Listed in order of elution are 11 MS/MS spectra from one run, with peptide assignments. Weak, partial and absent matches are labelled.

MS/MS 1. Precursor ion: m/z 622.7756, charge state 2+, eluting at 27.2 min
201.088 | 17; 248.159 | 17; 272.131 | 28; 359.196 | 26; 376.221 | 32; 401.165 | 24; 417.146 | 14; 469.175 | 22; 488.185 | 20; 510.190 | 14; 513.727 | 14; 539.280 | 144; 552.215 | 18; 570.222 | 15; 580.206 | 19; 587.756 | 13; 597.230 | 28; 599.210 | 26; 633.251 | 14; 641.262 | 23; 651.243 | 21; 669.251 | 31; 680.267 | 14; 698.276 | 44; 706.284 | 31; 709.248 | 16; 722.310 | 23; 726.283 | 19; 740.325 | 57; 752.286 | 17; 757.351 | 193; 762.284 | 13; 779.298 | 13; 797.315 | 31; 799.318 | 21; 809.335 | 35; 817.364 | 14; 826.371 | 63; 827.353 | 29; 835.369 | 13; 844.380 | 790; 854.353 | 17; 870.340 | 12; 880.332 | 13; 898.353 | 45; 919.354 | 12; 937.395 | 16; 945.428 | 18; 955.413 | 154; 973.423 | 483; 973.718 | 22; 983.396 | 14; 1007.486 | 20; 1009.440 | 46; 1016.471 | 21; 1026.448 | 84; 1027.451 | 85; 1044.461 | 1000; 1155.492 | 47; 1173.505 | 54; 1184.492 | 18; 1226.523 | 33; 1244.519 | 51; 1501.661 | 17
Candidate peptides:
1. AEAESW[Dioxidation]YQTK (fairly confident, 90%)
Interpreted peaks: {"248.159": "y(2)", "376.221": "y(3)", "539.280": "y(4)", "757.351": "y(5)", "844.380": "y(6)", "973.423": "y(7)", "1044.461": "y(8)", "1173.505": "y(9)", "201.088": "b(2)", "401.165": "b(4)", "359.196": "y(3)-17", "740.325": "y(5)-17", "826.371": "y(6)-18", "827.353": "y(6)-17", "955.413": "y(7)-18", "1026.448": "y(8)-18", "513.727": "y(8)-18^2", "1155.492": "y(9)-18", "597.230": "internal-SW[Dioxidation]YQ", "1027.451": "y(8)-18 isotope"}

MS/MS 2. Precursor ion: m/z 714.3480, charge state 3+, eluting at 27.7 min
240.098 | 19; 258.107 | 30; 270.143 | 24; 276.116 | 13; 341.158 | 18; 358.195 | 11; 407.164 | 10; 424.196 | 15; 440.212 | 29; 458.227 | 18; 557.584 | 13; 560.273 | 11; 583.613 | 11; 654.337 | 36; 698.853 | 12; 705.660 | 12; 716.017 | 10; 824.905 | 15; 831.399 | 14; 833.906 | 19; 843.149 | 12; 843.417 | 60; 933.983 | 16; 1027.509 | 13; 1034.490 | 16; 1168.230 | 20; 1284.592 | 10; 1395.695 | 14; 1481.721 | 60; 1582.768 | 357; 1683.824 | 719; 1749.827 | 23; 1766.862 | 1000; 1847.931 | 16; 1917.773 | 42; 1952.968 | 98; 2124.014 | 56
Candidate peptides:
1. STSVT[Dehydrated]TTSSASVTTTSNASGRR (doubtful, 25%)
2. anything else (leaning, 75%)
Interpreted peaks: {"654.337": "y(13)^2", "1582.768": "y(16)", "1683.824": "y(17)", "1766.862": "y(18)", "1952.968": "y(20)", "1027.509": "y(21)^2", "276.116": "b(3)", "458.227": "b(5)", "831.399": "y(8)-17", "833.906": "y(17)-17^2", "1749.827": "y(18)-17", "1847.931": "y(19)-18", "258.107": "b(3)-18", "440.212": "b(5)-18", "270.143": "internal-SVT[Dehydrated]"}

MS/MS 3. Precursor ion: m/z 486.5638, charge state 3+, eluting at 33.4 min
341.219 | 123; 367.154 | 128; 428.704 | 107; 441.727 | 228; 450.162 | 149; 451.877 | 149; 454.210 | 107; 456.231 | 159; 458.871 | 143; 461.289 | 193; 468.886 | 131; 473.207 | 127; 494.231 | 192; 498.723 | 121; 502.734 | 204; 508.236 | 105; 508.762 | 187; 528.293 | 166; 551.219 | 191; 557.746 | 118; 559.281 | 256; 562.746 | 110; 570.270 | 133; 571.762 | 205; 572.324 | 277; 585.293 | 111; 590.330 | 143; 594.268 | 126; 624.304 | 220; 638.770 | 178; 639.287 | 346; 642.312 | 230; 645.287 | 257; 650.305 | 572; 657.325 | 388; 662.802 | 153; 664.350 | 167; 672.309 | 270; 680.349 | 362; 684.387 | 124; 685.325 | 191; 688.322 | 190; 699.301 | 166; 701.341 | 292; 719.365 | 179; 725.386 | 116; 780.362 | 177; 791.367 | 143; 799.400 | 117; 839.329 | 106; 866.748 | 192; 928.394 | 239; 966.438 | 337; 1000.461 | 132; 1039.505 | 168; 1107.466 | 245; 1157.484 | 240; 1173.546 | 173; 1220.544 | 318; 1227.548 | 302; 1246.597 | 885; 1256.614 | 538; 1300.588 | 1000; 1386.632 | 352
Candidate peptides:
1. ASLENSLEETKGR, carrying an aluminium ion in place of three protons (+23.958 Da) at an undetermined site (tentative, 40%)
2. anything else (tentative, 60%)
Interpreted peaks: {"461.289": "y(4)", "590.330": "y(5)", "428.704": "y(7)^2", "650.305": "y(11)^2", "1386.632": "y(12)", "572.324": "y(5)-18", "685.325": "y(12)-17^2"}

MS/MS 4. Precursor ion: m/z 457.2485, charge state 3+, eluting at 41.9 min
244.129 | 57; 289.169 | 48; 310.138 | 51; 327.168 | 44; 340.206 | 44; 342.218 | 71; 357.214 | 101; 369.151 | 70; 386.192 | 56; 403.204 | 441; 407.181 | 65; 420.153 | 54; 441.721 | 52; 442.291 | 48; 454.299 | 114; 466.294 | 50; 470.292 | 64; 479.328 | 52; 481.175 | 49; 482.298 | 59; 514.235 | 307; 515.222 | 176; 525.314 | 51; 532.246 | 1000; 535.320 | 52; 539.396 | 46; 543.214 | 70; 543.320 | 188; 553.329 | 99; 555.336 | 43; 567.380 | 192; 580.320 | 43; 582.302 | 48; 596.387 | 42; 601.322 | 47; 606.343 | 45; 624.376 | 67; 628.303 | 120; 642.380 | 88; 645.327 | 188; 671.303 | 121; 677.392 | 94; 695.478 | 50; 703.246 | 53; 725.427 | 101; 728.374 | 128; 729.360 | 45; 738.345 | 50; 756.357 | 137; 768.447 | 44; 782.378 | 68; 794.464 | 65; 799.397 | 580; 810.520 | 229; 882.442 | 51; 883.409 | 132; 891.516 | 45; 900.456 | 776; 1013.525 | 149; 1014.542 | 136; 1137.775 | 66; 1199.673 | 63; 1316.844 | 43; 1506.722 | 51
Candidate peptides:
1. DKILTAT[Dehydrated]IENNR (fairly confident, 90%)
Interpreted peaks: {"403.204": "y(3)", "532.246": "y(4)", "645.327": "y(5)", "728.374": "y(6)", "799.397": "y(7)", "900.456": "y(8)", "1013.525": "y(9)", "244.129": "b(2)", "357.214": "b(3)", "470.292": "b(4)", "642.380": "b(6)", "725.427": "b(7)", "514.235": "y(4)-18", "515.222": "y(4)-17", "628.303": "y(5)-17", "782.378": "y(7)-17", "882.442": "y(8)-18", "441.721": "y(8)-18^2", "553.329": "b(5)-18", "624.376": "b(6)-18"}

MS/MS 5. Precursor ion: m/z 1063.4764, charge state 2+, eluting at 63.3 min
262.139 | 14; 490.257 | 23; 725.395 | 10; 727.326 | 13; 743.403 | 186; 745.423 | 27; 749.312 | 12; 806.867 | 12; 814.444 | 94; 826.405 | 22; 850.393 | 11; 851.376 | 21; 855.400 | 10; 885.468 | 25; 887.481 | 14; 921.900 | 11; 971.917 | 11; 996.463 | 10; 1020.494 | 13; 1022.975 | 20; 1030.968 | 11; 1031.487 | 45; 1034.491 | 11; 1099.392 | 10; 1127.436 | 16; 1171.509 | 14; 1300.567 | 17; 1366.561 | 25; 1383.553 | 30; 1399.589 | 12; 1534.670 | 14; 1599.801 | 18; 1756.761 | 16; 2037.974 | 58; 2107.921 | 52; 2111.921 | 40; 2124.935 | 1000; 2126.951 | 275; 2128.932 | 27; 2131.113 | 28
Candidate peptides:
1. GQVGGDVNVEM[Oxidation]DAAPGVDLSR with an aluminium ion in place of three protons (+23.958 Da) (unlocalised) (tentative, 40%)
2. anything else (tentative, 60%)
Interpreted peaks: {"490.257": "y(4)", "743.403": "y(7)", "814.444": "y(8)", "885.468": "y(9)", "1171.509": "y(11)", "1300.567": "y(12)", "1399.589": "y(13)", "806.867": "y(15)^2", "727.326": "b(8)", "826.405": "b(9)", "1383.553": "b(14)", "725.395": "y(7)-18"}

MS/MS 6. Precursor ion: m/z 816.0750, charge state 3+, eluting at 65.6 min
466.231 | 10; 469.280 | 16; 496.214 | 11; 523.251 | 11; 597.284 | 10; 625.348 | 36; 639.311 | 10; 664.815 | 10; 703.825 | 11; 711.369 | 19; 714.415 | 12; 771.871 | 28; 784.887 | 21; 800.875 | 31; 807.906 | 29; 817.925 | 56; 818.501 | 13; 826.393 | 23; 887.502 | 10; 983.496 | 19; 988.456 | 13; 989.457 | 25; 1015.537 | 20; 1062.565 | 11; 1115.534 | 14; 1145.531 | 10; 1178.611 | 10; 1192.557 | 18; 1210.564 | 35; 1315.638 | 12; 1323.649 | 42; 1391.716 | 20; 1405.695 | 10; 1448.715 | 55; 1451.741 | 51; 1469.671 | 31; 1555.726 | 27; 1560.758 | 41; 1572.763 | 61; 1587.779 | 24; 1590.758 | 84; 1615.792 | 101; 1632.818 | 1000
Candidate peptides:
1. AIGGGLSSVGGGSSTIK[Formyl]YTTTSSSSR (doubtful, 15%)
2. AIGGGLSSVGGGSS[Formyl]TIKYTTTSSSSR (doubtful, 5%)
3. AIGGGLSSVGGGS[Formyl]STIKYTTTSSSSR (doubtful, 5%)
4. anything else (leaning, 75%)
Interpreted peaks for the first candidate: {"523.251": "y(5)", "826.393": "y(8)", "989.457": "y(9)", "1145.531": "y(10)", "1590.758": "y(15)", "469.280": "b(6)", "1572.763": "y(15)-18"}

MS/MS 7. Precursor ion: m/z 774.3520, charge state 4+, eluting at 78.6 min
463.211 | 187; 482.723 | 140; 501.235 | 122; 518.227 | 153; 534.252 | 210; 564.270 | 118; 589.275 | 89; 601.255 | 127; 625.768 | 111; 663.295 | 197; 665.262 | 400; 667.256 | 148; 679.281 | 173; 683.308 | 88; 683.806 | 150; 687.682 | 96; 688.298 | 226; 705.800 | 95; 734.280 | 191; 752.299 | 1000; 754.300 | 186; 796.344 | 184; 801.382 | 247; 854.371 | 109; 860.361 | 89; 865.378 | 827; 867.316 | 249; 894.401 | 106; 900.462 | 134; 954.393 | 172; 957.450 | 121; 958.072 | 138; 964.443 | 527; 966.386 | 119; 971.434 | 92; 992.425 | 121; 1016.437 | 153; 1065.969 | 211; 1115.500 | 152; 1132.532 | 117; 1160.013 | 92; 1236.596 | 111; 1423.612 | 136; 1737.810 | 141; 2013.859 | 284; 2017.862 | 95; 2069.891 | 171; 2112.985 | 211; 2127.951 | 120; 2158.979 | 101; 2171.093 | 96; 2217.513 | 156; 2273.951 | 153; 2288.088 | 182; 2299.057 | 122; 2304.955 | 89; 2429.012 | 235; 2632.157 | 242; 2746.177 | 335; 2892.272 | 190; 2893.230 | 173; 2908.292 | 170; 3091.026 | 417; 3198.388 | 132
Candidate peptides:
1. TLYDAELSQMQSHISDTSVVLSM[Oxidation]DNNR plus an aluminium ion in place of three protons (+23.958 Da), site not determined (tentative, 40%)
2. anything else (tentative, 60%)
Interpreted peaks: {"518.227": "y(4)", "665.262": "y(5)", "752.299": "y(6)", "865.378": "y(7)", "964.443": "y(8)", "482.723": "y(8)^2", "683.806": "y(12)^2", "564.270": "b(5)", "1016.437": "b(18)^2", "1065.969": "b(19)^2", "1115.500": "b(20)^2", "688.298": "y(6)-64", "734.280": "y(6)-18", "801.382": "y(7)-64", "1132.532": "y(10)-18", "2013.859": "b(18)-18"}

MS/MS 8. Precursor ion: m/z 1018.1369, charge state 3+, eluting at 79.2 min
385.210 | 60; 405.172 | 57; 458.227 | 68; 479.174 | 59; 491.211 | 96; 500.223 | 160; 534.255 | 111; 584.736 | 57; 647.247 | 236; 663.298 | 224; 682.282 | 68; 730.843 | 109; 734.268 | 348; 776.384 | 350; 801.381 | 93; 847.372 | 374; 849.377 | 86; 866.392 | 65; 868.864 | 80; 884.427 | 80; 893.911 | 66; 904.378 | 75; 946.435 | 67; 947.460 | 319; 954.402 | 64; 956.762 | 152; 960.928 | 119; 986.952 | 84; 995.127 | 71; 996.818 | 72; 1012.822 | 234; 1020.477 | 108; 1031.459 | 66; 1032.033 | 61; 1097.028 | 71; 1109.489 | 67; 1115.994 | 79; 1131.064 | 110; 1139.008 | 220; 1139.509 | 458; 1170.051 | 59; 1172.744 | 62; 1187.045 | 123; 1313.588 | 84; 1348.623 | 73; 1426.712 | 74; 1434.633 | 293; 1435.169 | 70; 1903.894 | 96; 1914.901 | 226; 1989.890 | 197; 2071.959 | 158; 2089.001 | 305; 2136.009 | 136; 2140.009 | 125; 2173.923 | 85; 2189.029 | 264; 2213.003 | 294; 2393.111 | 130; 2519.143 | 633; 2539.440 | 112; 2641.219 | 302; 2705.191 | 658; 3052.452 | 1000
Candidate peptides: not identified

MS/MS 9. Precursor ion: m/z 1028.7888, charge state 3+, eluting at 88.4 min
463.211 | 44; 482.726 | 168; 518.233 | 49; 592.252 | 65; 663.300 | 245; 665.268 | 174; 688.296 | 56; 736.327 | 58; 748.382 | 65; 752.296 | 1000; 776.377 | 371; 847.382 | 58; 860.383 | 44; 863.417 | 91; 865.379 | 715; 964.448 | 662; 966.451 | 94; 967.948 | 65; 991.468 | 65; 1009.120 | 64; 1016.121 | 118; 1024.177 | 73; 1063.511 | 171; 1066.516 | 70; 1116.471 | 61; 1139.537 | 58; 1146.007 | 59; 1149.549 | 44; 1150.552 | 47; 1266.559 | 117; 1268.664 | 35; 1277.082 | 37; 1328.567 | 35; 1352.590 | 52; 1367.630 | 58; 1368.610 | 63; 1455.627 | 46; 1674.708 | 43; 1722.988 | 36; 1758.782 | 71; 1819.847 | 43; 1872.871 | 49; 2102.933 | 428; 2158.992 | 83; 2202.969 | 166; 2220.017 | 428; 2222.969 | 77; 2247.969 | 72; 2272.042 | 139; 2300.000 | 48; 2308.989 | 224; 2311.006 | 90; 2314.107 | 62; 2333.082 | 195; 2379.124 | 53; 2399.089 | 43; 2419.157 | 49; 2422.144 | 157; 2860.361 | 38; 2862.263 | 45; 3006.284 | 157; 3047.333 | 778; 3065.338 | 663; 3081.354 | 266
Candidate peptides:
1. T[Dehydrated]LYEMELSQMQSHASDTSVVLSM[Oxidation]DNNR (doubtful, 10%)
2. TLYE[Dehydrated]MELSQMQSHASDTSVVLSM[Oxidation]DNNR (doubtful, 5%)
3. TLYEME[Dehydrated]LSQMQSHASDTSVVLSM[Oxidation]DNNR (doubtful, 5%)
4. anything else (leaning, 80%)
Interpreted peaks for the first candidate: {"518.233": "y(4)", "665.268": "y(5)", "752.296": "y(6)", "865.379": "y(7)", "964.448": "y(8)", "482.726": "y(8)^2", "1063.511": "y(9)", "1150.552": "y(10)", "2222.969": "y(20)", "2220.017": "b(20)", "2333.082": "b(21)", "1455.627": "b(26)^2", "688.296": "y(6)-64", "847.382": "y(7)-18", "2272.042": "y(21)-64", "2102.933": "b(19)-18", "2202.969": "b(20)-17"}

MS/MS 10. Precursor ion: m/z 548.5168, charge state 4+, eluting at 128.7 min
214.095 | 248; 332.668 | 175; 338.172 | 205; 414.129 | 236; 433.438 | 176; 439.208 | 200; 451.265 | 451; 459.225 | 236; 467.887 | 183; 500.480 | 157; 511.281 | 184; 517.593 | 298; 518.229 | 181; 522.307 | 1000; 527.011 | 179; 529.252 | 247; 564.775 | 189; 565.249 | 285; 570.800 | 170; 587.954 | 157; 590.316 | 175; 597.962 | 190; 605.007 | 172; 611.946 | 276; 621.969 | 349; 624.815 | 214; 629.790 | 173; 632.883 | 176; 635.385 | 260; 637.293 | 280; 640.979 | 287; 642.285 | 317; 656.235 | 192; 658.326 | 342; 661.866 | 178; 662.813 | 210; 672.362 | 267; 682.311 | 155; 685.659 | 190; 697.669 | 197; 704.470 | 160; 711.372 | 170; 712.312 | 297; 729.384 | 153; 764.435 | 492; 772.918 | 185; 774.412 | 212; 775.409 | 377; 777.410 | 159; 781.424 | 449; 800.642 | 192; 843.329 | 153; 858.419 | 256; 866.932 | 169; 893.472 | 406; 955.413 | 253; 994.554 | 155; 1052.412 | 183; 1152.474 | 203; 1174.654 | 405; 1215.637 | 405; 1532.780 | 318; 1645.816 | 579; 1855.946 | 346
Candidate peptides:
1. TDLEM[Oxidation]QIEGLKEELAYLR, carrying an aluminium ion in place of three protons (+23.958 Da) at an undetermined site (tentative, 40%)
2. anything else (tentative, 60%)
Interpreted peaks: {"451.265": "y(3)", "522.307": "y(4)", "635.385": "y(5)", "764.435": "y(6)", "459.225": "y(7)^2", "1215.637": "y(10)", "729.384": "y(12)^2", "866.932": "y(14)^2", "570.800": "y(9)-18^2", "858.419": "y(14)-17^2", "518.229": "internal-LEM[Oxidation]Q"}

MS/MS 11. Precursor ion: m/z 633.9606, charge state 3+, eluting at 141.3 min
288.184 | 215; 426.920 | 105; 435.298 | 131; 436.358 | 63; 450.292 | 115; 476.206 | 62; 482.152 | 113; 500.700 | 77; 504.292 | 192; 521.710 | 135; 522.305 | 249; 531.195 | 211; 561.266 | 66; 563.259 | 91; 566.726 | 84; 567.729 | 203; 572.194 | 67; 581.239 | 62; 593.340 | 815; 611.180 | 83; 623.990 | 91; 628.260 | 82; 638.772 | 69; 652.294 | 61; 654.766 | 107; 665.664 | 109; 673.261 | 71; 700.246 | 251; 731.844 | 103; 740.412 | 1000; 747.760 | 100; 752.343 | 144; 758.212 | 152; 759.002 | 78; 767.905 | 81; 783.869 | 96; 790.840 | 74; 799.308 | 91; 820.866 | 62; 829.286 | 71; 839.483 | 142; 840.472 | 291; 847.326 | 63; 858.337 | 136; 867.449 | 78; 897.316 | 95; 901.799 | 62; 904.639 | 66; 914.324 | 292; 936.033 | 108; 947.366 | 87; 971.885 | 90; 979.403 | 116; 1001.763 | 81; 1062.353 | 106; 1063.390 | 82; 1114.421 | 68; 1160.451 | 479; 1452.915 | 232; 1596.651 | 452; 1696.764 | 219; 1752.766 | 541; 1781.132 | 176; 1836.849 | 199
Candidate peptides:
1. FGVEQDVDM[Oxidation]VFASFIR and an aluminium ion in place of three protons (+23.958 Da), position not fixed by the fragments (fairly confident, 90%)
Interpreted peaks: {"522.305": "y(4)", "593.340": "y(5)", "740.412": "y(6)", "839.483": "y(7)", "1752.766": "y(15)", "561.266": "b(5)", "700.246": "b(6)", "799.308": "b(7)", "1160.451": "b(10)", "504.292": "y(4)-18", "897.316": "b(8)-17"}

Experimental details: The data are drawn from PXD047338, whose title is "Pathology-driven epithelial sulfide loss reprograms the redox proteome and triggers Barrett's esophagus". Species sampled: Homo sapiens. The sample: material: esophageal biopsy. The proteins had been digested by trypsin. Spectra were acquired on timsTOF Pro 2.